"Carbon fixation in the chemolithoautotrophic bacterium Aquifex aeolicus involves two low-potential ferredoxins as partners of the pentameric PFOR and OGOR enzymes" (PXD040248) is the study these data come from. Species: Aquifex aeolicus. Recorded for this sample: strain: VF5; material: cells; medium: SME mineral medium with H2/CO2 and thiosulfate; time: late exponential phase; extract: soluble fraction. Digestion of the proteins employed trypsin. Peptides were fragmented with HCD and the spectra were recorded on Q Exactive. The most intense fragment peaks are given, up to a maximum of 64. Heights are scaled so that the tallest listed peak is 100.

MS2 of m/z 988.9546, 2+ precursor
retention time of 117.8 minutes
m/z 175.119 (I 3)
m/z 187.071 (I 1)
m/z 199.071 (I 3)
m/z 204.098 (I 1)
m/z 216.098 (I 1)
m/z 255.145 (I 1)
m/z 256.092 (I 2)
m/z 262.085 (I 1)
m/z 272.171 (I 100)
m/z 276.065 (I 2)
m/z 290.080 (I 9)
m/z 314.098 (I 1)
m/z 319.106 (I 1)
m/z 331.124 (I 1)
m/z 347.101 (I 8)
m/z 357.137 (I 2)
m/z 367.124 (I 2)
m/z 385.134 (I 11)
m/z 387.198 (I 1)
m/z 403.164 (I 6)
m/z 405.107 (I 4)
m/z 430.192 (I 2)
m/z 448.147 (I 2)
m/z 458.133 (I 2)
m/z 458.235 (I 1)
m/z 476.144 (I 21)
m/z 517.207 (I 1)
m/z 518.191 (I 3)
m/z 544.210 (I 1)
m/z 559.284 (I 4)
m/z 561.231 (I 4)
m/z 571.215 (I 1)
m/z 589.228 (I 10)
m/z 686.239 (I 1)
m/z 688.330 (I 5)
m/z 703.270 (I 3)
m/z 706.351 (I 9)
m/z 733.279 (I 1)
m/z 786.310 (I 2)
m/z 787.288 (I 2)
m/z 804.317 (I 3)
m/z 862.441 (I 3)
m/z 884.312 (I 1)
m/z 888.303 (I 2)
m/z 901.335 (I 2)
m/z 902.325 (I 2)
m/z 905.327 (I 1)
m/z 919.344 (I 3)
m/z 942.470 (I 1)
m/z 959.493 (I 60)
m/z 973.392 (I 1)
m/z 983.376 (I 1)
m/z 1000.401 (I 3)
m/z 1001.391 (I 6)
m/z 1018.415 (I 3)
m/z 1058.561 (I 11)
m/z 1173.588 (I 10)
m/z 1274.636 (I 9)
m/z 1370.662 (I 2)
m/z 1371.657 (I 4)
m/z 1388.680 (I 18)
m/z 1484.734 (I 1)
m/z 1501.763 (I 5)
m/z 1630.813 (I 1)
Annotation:
- 175.12: y1
- 272.17: y2
- 387.20: y3
- 458.24: y4
- 559.28: y5
- 706.35: y6
- 862.44: y8
- 959.49: y9
- 1058.56: y10
- 1173.59: y11
- 1274.64: y12
- 1388.68: y13
- 1501.76: y14
- 1630.81: y15
- 187.07: b2
- 347.10: b3
- 476.14: b4
- 589.23: b5
- 703.27: b6
- 804.32: b7
- 919.34: b8
- 1018.42: b9
- 255.15: y2-NH3
- 942.47: y9-NH3
- 1370.66: y13-H2O
- 1371.66: y13-NH3
- 1484.73: y14-NH3
- 458.13: b4-H2O
- 571.22: b5-H2O
- 686.24: b6-NH3
- 786.31: b7-H2O
- 787.29: b7-NH3
- 901.34: b8-H2O
- 902.33: b8-NH3
- 1000.40: b9-H2O
- 1001.39: b9-NH3
- 319.11: a3
- 448.15: a4
- 561.23: a5
- 216.10: int NT
- 262.09: int C[+57.0215]E-CO
- 276.07: int DC[+57.0215]
- 290.08: int C[+57.0215]E
- 331.12: int NTD
- 403.16: int C[+57.0215]EI
- 405.11: int DC[+57.0215]E
- 430.19: int NTDV
- 517.21: int C[+57.0215]EIN
- 518.19: int DC[+57.0215]EI
Candidates, best first:
1) ADC[+57.0215]EINTDVPGVFTADPR - high
Modified residues: carbamidomethylation on C3
Monoisotopic mass: 1975.8946 Da
Precursor error: +0.0 ppm
Backbone bonds with an ion: 15 of 17
From protein: Aspartokinase (lysC, O67221)
Observed mass: 1975.895 Da
Residues whose order the peaks leave open: A1-D2, G11-V12